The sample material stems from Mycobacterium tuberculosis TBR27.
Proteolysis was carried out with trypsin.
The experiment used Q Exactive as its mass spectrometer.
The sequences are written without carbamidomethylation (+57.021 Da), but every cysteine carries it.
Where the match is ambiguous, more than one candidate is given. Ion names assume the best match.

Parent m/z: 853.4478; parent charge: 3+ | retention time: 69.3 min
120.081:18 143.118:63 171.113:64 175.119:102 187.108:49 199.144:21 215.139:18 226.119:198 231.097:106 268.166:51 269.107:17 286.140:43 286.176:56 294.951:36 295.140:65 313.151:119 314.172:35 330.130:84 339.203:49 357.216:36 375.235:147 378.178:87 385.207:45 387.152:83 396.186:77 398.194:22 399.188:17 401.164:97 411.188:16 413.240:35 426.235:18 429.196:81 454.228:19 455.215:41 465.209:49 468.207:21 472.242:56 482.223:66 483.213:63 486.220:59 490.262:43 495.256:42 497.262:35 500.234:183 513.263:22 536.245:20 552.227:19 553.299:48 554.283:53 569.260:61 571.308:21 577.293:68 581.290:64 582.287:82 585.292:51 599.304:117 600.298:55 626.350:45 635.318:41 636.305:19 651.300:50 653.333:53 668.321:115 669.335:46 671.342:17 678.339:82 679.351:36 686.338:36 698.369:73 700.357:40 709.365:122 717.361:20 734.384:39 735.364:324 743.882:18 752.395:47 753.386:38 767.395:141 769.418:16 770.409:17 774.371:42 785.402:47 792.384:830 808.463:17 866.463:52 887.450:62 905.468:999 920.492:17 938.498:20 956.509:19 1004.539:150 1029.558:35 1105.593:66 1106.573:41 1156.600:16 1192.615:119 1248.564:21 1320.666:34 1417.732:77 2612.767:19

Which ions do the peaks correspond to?
a2: 143.118
b2: 171.113
y1: 175.119
internal VS: 187.108
internal VV: 199.144
internal PQ: 226.119
internal VVS-H2O: 268.166
b3: 286.140
internal VVS: 286.176
internal SPQ-H2O: 295.140
internal SPQ: 313.151
internal DVV: 314.172
internal DDV: 330.130
internal SVVA: 357.216
y3: 375.235
b4: 401.164
internal DVVV: 413.240
internal DDVV: 429.196
a5: 472.242
b5-H2O: 482.223
y4: 490.262
b5: 500.234
internal PQSTV: 513.263
y11^2+: 553.299
a6: 571.308
y5: 577.293
b6-H2O: 581.290
b6: 599.304
b6 isotope: 600.298
internal PQSTVI: 626.350
y6: 678.339
y6 isotope: 679.351
b7: 698.369
y14-H2O^2+: 700.357
y14^2+: 709.365
y7-H2O: 717.361
y7: 735.364
y15-H2O^2+: 743.882
b8-H2O: 767.395
y8-H2O: 774.371
b8: 785.402
y8: 792.384
b9-H2O: 866.463
y9: 905.468
y10: 1004.539
y11: 1105.593
y12: 1192.615
y13: 1320.666
y14: 1417.732

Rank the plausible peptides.
GIDDVVVSVVASPQSTVIGGTSDTVR [0.99]

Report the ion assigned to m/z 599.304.
Peak at m/z 599.304, assigned b6: the first 6 residues (GIDDVV), charge 1+.

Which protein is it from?
Mycocerosate synthase (mas, A0ABD4Q2W2), residues 679 to 704.

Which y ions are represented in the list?
y1, y3, y4, y5, y6, y7, y8, y9, y10, y11, y12, y13 and y14.